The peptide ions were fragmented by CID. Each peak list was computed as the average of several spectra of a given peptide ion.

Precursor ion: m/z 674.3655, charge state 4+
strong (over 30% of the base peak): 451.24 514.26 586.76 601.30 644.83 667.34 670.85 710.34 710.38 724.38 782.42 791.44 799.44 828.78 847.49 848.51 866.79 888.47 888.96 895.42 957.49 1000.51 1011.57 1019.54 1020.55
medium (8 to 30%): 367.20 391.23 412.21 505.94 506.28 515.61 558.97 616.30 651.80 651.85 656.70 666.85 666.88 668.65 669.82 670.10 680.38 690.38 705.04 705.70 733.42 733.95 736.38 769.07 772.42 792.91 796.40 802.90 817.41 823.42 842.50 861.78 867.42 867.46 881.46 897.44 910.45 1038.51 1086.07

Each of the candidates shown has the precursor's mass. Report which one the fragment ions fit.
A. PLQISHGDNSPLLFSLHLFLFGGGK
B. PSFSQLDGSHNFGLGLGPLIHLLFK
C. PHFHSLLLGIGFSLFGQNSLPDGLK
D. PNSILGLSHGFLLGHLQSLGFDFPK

Final answer: D, PNSILGLSHGFLLGHLQSLGFDFPK.

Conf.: very strong
Ion assignments: 391.23 = y3, 710.34 = y6, 823.42 = y7, 910.45 = y8, 1038.51 = y9, 644.83 = y11²⁺, 888.47 = y16²⁺, 1000.51 = y18²⁺, 667.34 = y18³⁺, 705.04 = y19³⁺, 799.44 = y22³⁺, 412.21 = b4, 782.42 = b8, 772.42 = b15²⁺, 451.24 = b9-H2O²⁺, 666.85 = b13-NH3²⁺, 1086.07 = b21-H2O²⁺, 670.10 = precursor-NH3⁴⁺, 888.96 = y16²⁺ iso1